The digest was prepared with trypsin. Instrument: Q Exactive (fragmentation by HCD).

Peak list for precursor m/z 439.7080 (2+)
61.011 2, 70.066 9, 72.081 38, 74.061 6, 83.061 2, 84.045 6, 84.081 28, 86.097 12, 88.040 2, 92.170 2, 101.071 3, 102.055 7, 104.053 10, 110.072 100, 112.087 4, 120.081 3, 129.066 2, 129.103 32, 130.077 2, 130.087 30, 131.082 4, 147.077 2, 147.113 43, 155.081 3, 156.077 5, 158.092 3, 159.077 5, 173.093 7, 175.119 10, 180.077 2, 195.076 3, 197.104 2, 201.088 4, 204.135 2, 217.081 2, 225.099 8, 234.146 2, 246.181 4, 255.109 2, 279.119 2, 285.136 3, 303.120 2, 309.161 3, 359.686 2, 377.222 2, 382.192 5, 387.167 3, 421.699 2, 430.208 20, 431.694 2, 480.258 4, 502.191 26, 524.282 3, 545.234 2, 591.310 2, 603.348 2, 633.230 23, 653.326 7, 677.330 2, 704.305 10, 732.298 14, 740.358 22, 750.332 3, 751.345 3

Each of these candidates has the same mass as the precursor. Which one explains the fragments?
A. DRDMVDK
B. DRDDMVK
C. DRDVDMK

DRDDMVK (B). Ion matches (b and y): 4 for A, 8 for B and 4 for C.

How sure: 98%
Assigned peaks: 72.081 is imm(V); 84.081 is imm(K-17); 88.040 is a1; 104.053 is imm(M); 112.087 is imm(R-17); 129.103 is y1-18; 130.087 is y1-17; 147.113 is y1; 246.181 is y2; 255.109 is b2-17; 377.222 is y3; 382.192 is y6(2+); 387.167 is b3; 502.191 is b4; 633.230 is b5; 704.305 is a6; 732.298 is b6